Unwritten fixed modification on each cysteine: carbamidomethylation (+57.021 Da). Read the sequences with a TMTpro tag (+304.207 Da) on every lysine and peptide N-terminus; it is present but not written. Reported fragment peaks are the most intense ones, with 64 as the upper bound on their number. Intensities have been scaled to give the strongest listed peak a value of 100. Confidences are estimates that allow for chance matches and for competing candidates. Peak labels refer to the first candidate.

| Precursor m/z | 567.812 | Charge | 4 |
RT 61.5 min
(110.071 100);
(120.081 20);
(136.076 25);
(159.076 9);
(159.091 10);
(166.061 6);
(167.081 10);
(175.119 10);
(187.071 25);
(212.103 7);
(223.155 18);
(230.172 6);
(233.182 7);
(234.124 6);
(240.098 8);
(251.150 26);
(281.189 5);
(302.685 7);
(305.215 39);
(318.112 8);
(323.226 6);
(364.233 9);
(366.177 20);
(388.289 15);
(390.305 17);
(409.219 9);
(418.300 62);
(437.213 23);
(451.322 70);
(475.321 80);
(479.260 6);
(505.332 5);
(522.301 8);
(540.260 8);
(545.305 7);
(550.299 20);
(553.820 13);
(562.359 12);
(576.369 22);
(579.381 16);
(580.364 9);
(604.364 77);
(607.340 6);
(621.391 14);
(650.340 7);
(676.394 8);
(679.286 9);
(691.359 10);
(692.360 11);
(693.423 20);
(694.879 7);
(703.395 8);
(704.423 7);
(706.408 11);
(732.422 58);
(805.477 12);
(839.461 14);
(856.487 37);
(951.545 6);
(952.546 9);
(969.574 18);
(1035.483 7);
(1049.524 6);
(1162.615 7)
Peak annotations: y_1 = 451.322, y_2 = 579.381, y_3 = 693.423, y_4 = 856.487, y_5 = 969.574, y_6++ = 553.820, y_9++ = 703.395, b_1 = 418.300, b_2 = 475.321, b_3 = 604.364, b_4 = 732.422, b_7 = 1049.524, b_8 = 1162.615, b_9++ = 650.340, y_2-NH3 = 562.359, y_3-NH3 = 676.394, y_4-NH3 = 839.461, y_5-NH3 = 952.546, y_6-NH3++ = 545.305, y_9-NH3++ = 694.879, a_1 = 390.305, a_3 = 576.369, int GE-CO = 159.076, int GE = 187.071, int LH-CO = 223.155, int LH = 251.150, int MAD = 318.112, int LHL = 364.233, int DLH = 366.177, int ADLH = 437.213, int DLHL = 479.260, immonium H = 110.071, immonium Y = 136.076, whole tag = 305.215
Top hit: LGEQMADLHLYNQK
Confidence: secure
Lower-ranked matches: -
Modified residues: only the fixed ones
Monoisotopic mass: 2267.2229 Da
Cleavages seen: 12 of 13
From protein: Fructosamine-3-kinase (FN3K, Q9H479)
Protein positions: 103-116
Observed mass: 2267.219 Da

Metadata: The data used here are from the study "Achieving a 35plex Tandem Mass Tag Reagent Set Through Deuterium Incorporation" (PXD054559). Source organism: Homo sapiens. Sample conditions: material: cells. The sample was digested using trypsin. Frag. method: HCD.